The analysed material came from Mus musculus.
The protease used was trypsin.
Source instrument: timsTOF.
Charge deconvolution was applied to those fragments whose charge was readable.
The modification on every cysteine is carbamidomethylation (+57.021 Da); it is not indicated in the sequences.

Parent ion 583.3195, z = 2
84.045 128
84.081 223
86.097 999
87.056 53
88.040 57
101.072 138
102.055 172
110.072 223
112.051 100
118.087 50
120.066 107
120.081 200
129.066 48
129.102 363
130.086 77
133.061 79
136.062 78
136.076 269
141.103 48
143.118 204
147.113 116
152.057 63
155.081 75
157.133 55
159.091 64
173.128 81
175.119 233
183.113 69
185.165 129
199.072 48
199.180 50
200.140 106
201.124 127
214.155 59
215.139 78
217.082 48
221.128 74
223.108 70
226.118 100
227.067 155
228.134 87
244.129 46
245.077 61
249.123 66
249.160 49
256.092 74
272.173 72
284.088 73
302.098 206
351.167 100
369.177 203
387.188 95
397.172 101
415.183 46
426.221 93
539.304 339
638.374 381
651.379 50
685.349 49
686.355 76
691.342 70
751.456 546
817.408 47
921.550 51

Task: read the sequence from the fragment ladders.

Precursor at m/z 583.3195 and 2+, hence neutral mass 1164.624 Da.

y ladder, read from the C-terminal end, beginning with water plus a proton (19.018):
y1 175.119: +156.101 = R
y3 426.221: +251.102 = a mass that would fit H + N
y4 539.304: +113.083 = L/I
y5 638.374: +99.070 = V
y6 751.456: +113.082 = L/I
From the last y ion up to MH+: 414.18 = a gap of unknown composition

Reading the b ions from the N-terminus, with a proton (1.007) as the start:
b2 245.077: +244.070 = a mass that would fit D + E, or M(+15.99) + P
b3 302.098: +57.021 = G
b4 415.183: +113.085 = L/I

These steps get as far as <gap 244.070>GLLVL<gap 251.102>R, leaving the gaps open. Each L may be isoleucine.

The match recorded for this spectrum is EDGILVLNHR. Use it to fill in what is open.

ED accounts for the 244.070 gap (calc. 244.070).
NH accounts for the 251.102 gap (calc. 251.102).
Peptide mass: 1164.625 Da (calculated).

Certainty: firm, 99%
Identified fragments: E-18 immonium 84.045, L/I immonium 86.097, N immonium 87.056, D immonium 88.040, a1 102.055, H immonium 110.072, y1 175.119, int LN-28 200.140, a2 217.082, b2-18 227.067, int LN 228.134, b2 245.077, b3-18 284.088, b3 302.098, a4 387.188, b4-18 397.172, b4 415.183, y3 426.221, y4 539.304, y5 638.374, y6 751.456